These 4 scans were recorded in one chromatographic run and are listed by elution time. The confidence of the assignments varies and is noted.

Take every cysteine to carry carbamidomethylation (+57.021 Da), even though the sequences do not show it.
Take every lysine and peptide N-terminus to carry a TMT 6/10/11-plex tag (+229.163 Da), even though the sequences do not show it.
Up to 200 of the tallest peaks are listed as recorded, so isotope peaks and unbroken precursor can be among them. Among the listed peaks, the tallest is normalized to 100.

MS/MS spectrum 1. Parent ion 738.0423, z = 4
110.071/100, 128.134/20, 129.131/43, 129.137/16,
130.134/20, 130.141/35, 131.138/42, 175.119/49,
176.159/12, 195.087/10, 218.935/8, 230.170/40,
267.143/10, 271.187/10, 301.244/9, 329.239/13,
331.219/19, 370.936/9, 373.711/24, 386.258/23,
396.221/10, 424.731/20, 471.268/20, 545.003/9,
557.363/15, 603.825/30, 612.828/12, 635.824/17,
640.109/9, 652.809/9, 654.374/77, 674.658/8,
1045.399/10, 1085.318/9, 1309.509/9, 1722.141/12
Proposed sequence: VGPGNHGTEGS(+79.97)GGERHS(+79.97)DT(+79.97)DSDRR (20%); VGPGNHGT(+79.97)EGSGGERHS(+79.97)DT(+79.97)DSDRR (15%); VGPGNHGT(+79.97)EGS(+79.97)GGERHS(+79.97)DTDSDRR (15%); VGPGNHGT(+79.97)EGS(+79.97)GGERHSDT(+79.97)DSDRR (10%); something else (40%)
These differ only in where the modification sits.
Peak labels (top candidate): imm H = 110.07 | reporter ion = 128.13 | reporter ion = 129.13 | reporter ion = 129.14 | reporter ion = 130.13 | reporter ion = 130.14 | reporter ion = 131.14 | y1 = 175.12 | int. HG = 195.09 | cleaved tag = 230.17 | y4^2 = 267.14 | a1 = 301.24 | b1 = 329.24 | y2 = 331.22 | b2 = 386.26 | b6^2 = 396.22 | b7^2 = 424.73 | b5 = 654.37

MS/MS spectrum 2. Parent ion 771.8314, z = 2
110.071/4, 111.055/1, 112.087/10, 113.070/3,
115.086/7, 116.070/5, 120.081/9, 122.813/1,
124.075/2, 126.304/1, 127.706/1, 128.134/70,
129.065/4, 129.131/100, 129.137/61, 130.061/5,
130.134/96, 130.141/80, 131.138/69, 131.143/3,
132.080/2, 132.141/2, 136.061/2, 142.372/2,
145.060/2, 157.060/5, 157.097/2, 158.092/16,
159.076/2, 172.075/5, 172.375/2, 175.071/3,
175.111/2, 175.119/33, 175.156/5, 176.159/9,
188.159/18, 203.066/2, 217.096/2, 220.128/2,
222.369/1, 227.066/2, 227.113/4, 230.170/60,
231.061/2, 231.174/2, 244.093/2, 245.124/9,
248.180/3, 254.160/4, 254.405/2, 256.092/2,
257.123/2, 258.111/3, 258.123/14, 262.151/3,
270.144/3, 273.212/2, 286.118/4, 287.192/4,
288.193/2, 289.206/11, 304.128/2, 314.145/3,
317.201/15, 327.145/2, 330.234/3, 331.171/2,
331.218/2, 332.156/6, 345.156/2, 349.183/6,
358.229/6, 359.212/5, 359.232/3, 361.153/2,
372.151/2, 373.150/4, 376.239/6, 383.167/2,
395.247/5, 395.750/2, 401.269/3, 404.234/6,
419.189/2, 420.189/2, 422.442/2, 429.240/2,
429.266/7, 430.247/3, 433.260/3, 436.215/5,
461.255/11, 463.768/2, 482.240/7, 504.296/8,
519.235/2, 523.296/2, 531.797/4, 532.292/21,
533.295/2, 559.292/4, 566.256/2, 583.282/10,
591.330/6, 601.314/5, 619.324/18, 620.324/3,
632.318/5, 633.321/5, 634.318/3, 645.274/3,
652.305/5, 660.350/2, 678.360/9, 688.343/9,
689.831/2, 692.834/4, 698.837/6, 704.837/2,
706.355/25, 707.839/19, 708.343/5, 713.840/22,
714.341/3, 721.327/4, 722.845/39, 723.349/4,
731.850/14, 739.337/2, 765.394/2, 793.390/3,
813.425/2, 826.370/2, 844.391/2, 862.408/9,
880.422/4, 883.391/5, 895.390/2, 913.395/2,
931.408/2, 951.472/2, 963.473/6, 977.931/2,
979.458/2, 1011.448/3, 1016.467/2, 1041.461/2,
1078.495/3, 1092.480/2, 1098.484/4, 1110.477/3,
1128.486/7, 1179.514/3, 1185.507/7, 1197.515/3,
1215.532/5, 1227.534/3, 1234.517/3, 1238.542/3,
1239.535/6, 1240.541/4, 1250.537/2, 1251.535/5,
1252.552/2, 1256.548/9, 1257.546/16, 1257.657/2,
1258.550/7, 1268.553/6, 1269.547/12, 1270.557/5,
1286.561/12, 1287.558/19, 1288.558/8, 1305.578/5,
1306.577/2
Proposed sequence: SSGASSSS(+79.97)FSSSR (98%)
Calculated monoisotopic mass: 1541.6562 Da
Bonds covered: 12 of 12
Termini: one end was not made by the enzyme
Peak labels: imm R-NH3 = 112.09 | imm F = 120.08 | reporter ion = 128.13 | reporter ion = 129.13 | reporter ion = 129.14 | reporter ion = 130.13 | reporter ion = 130.14 | reporter ion = 131.14 | reporter ion = 131.14 | reporter ion iso1 = 132.14 | y1-NH3 = 158.09 | y1 = 175.12 | cleaved tag = 230.17 | cleaved tag iso1 = 231.17 | y2-NH3 = 245.12 | y2 = 262.15 | a1 = 289.21 | b1 = 317.20 | y3-H2O = 331.17 | y3-NH3 = 332.16 | y3 = 349.18 | a2 = 376.24 | b2 = 404.23 | y4-NH3 = 419.19 | a3 = 433.26 | y4 = 436.22 | b3 = 461.26 | a4 = 504.30 | b4 = 532.29 | b4 iso1 = 533.30 | y5-NH3 = 566.26 | y5 = 583.28 | a5 = 591.33 | b5-H2O = 601.31 | b5 = 619.32 | b5 iso1 = 620.32 | y6-H3PO4 = 652.31 | a6 = 678.36 | b6-H2O = 688.34 | b6 = 706.36 | prec-H3PO4^2 = 722.85 | prec-H3PO4^2 iso1 = 723.35 | y7-H3PO4 = 739.34 | a7 = 765.39 | b7 = 793.39 | y8-H3PO4 = 826.37 | b8-H3PO4 = 862.41 | y9-H3PO4 = 913.40 | y11-H3PO4 = 1041.46 | y12-H3PO4 = 1128.49

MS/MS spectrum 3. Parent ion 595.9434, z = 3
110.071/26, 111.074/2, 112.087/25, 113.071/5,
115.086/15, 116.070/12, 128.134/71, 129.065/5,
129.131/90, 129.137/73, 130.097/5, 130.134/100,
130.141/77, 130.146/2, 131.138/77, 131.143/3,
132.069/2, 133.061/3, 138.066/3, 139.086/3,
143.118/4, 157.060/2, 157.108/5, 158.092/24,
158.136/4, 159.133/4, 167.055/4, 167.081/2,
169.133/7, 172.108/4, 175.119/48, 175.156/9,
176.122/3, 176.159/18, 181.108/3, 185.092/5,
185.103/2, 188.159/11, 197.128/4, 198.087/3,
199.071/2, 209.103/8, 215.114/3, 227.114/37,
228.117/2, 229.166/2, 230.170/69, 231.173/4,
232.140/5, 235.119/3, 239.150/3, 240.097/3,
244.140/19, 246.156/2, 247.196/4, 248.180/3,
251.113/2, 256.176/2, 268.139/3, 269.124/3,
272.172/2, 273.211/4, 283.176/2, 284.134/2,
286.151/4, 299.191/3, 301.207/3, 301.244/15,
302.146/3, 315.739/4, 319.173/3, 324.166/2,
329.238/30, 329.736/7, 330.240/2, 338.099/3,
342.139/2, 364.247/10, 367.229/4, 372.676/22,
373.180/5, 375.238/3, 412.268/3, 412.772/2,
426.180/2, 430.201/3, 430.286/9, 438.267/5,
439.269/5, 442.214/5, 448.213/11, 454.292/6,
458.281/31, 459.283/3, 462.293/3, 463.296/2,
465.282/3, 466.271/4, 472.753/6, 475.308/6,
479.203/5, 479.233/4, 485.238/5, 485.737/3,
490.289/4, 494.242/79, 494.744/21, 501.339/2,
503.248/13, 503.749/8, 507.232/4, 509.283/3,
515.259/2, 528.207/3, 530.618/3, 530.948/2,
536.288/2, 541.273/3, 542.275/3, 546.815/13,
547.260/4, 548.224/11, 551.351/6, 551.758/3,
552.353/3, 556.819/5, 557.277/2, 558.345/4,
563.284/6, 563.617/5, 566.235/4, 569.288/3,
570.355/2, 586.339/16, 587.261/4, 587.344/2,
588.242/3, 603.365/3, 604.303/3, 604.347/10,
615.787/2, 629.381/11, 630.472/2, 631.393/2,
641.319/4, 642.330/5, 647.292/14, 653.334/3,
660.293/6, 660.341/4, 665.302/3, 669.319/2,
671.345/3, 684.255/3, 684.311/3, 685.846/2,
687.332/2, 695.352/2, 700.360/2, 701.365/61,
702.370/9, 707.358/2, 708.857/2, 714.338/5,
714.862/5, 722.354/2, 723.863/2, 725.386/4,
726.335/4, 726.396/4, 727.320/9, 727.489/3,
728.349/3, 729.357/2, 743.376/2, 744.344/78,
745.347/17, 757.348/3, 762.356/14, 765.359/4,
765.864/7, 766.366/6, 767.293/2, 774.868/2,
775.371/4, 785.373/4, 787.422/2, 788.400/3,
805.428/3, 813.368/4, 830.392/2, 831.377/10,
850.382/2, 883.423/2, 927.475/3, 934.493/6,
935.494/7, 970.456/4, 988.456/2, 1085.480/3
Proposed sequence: VEQN(+0.98)S(+79.97)RPVSCSGR (90%)
Calculated monoisotopic mass: 1784.8080 Da
Bonds covered: 11 of 12
Peak labels: imm R-NH3 = 112.09 | reporter ion = 128.13 | reporter ion = 129.13 | reporter ion = 129.14 | reporter ion = 130.13 | reporter ion = 130.14 | reporter ion = 130.15 | reporter ion = 131.14 | reporter ion = 131.14 | y1-H2O = 157.11 | y1-NH3 = 158.09 | int. PV-CO = 169.13 | y1 = 175.12 | y1 iso1 = 176.12 | int. PV = 197.13 | y2-NH3 = 215.11 | cleaved tag = 230.17 | cleaved tag iso1 = 231.17 | y2 = 232.14 | a1 = 301.24 | y3-NH3 = 302.15 | y3 = 319.17 | b1 = 329.24 | b1 iso1 = 330.24 | y7-H2O^2 = 372.68 | y7-H2O^2 iso1 = 373.18 | a2 = 430.29 | b2 = 458.28 | b2 iso1 = 459.28 | y4 = 479.20 | y9-H3PO4^2 = 494.24 | y9-H3PO4^2 iso1 = 494.74 | y5-H2O = 548.22 | y10-H3PO4^2 = 551.76 | a3 = 558.35 | prec-H3PO4^3 = 563.28 | prec-H3PO4^3 iso1 = 563.62 | y5 = 566.24 | b3 = 586.34 | b3 iso1 = 587.34 | int. PVSCSG = 588.24 | y11-H3PO4^2 = 615.79 | y6-H2O = 647.29 | y6 = 665.30 | b4 = 701.37 | b4 iso1 = 702.37 | y7-H2O = 744.34 | y7-H2O iso1 = 745.35 | y7 = 762.36

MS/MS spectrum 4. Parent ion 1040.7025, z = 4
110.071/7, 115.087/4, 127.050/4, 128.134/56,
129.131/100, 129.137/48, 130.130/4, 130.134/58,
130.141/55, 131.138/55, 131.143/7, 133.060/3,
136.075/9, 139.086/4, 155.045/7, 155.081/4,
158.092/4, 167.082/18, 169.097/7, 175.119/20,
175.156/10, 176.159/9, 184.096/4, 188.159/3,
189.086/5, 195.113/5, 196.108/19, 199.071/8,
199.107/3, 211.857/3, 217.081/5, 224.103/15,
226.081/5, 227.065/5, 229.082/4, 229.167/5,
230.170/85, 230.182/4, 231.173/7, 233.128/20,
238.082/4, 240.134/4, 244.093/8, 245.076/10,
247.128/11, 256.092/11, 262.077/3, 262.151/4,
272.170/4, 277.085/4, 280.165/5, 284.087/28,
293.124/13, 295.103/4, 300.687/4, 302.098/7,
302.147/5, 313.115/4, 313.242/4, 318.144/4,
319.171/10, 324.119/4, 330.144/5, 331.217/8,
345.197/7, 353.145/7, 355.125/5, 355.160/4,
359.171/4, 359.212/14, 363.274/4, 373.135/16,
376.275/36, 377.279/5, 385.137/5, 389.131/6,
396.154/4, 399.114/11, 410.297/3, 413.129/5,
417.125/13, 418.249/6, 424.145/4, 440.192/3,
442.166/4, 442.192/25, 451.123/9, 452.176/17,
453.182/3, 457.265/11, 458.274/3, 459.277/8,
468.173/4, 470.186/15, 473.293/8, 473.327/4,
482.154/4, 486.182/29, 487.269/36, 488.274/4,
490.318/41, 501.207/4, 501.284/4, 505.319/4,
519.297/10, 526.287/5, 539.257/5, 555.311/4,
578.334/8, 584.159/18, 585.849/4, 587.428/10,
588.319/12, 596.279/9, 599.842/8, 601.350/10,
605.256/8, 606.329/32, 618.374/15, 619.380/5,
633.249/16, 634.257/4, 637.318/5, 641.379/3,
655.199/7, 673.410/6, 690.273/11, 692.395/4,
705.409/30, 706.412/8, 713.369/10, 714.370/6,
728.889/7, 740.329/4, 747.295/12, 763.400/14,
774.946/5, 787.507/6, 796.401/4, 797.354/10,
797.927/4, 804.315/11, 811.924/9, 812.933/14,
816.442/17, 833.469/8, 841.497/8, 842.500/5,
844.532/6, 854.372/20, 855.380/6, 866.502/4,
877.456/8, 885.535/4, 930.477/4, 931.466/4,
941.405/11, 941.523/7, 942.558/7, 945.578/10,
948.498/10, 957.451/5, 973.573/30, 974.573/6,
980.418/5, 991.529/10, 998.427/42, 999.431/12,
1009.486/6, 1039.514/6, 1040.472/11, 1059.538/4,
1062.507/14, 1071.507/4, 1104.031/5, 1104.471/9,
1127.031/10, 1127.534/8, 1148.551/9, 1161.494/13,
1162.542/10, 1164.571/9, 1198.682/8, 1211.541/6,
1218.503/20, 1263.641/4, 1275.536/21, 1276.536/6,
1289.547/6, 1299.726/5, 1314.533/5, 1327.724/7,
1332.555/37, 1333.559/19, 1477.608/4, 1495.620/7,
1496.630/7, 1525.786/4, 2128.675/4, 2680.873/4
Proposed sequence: EQPEM(+15.99)EDANS(+79.97)EKS(+79.97)INEEN(+0.98)GEVSEDQSQNK picked at isotope +1 (55%); EQPEM(+15.99)EDANS(+79.97)EKS(+79.97)INEENGEVSEDQSQNK picked at isotope +2 (20%); EQPEM(+15.99)EDANS(+79.97)EKS(+79.97)IN(+0.98)EENGEVSEDQSQNK picked at isotope +1 (10%); something else (15%)
Deamidation and a 13C precursor both add about 1 Da.
Peak labels (top candidate): reporter ion = 128.13 | reporter ion = 129.13 | reporter ion = 129.14 | reporter ion = 130.13 | reporter ion = 130.13 | reporter ion = 130.14 | reporter ion = 131.14 | reporter ion = 131.14 | cleaved tag = 230.17 | cleaved tag iso1 = 231.17 | int. EN(+0.98)G-H2O = 284.09 | int. EN(+0.98)G = 302.10 | a1 = 331.22 | int. NEE-H2O = 355.13 | int. QPE = 355.16 | b1 = 359.21 | int. NEE = 373.14 | y1 = 376.28 | y1 iso1 = 377.28 | a2 = 459.28 | y2-NH3 = 473.29 | b2 = 487.27 | b2 iso1 = 488.27 | y2 = 490.32 | y3-NH3 = 601.35 | y3 = 618.37 | y3 iso1 = 619.38 | y4 = 705.41 | y4 iso1 = 706.41 | b4 = 713.37 | b4 iso1 = 714.37 | b5-CH4SO = 796.40 | y5-NH3 = 816.44 | y5 = 833.47 | y6-H2O = 930.48 | y6-NH3 = 931.47 | y6 = 948.50 | b7-CH4SO = 1040.47 | y7-H2O = 1059.54 | b7 = 1104.47 | y8 = 1164.57 | y9 = 1263.64 | b9 = 1289.55

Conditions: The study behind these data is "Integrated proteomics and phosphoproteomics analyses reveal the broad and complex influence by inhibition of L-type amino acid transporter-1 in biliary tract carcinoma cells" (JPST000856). Biological source: Homo sapiens. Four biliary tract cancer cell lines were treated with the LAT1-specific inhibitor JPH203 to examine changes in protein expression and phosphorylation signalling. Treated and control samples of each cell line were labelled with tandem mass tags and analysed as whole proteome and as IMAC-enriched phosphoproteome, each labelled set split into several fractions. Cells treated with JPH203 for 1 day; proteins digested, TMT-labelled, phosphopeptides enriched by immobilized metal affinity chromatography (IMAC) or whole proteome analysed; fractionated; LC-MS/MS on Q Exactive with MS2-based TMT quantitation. Sample conditions: strain: KKU-100; material: biliary tract cancer cells; extract: IMAC phosphopeptide enrichment. Proteins were digested with trypsin. Note that the instrument was Q Exactive.